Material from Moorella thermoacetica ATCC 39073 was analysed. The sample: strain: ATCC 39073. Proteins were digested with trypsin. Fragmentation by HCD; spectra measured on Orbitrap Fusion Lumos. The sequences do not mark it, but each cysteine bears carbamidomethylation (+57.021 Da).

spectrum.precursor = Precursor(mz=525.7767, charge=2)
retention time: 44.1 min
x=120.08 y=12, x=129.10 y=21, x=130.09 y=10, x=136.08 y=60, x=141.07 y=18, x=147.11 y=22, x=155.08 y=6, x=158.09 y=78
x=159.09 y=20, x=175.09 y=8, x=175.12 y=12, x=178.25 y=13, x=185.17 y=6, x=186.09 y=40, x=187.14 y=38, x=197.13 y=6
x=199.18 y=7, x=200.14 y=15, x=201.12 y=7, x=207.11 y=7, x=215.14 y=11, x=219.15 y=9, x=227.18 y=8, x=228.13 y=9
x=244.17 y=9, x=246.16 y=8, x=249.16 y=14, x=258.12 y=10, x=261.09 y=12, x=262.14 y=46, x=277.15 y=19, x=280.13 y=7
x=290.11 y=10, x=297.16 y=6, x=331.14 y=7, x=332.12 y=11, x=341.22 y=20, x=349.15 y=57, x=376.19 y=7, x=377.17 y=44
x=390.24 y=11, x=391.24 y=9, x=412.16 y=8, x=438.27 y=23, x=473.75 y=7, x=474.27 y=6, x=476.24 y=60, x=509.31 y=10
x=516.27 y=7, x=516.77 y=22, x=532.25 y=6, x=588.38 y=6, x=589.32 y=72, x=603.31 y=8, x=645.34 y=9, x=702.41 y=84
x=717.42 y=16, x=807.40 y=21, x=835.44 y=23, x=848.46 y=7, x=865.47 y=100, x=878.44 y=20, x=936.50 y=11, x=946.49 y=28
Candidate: NAYLIVDDK
Confidence: 0.99
Precursor error: -0.5 ppm | Explained intensity: 60% | Backbone bonds with an ion: 8 of 8 | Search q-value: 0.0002
What each peak is:
y1 147.11
y2 262.14
y3 377.17
y4 476.24
y5 589.32
y6 702.41
y7 865.47
y8 936.50
b2 186.09
b3 349.15
y1-H2O 129.10
y1-NH3 130.09
b3-H2O 331.14
b3-NH3 332.12
a2 158.09
internal LI-CO 199.18
internal LI 227.18
internal YL-CO 249.16
internal YL 277.15
internal YLI 390.24
imm. Y 136.08